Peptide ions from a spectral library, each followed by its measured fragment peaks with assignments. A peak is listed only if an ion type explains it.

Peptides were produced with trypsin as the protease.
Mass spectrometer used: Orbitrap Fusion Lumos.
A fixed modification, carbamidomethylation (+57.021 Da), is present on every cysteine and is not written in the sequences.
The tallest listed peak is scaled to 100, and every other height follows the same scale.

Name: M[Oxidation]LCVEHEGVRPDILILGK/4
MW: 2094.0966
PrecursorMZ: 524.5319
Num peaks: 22
186.124 11 y(2)-H2O
204.134 41 y(2)
233.132 27 a(2)
317.219 27 y(3)
430.303 9 y(4)
585.272 11 b(5)-CH4SO
722.330 12 b(6)-CH4SO
1180.733 56 y(11)
1309.785 46 y(12)
1375.646 41 b(12)-CH4SO
1439.654 13 b(12)
1446.844 67 y(13)
1488.727 39 b(13)-CH4SO
1552.734 17 b(13)
1557.874 20 y(14)-H2O
1575.875 56 y(14)
1601.812 50 b(14)-CH4SO
1665.814 20 b(14)
1674.955 40 y(15)
1714.890 13 b(15)-CH4SO
1817.970 42 y(16)-NH3
1834.984 100 y(16)
How sure: 99%

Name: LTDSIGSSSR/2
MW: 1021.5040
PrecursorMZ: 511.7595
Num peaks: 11
158.093 11 y(1)-NH3
175.119 81 y(1)
187.144 21 a(2)
197.129 12 b(2)-H2O
215.139 25 b(2)
399.189 9 b(4)-H2O
493.237 88 y(5)
606.321 24 y(6)
693.351 50 y(7)
808.379 100 y(8)
909.424 44 y(9)
How sure: 99%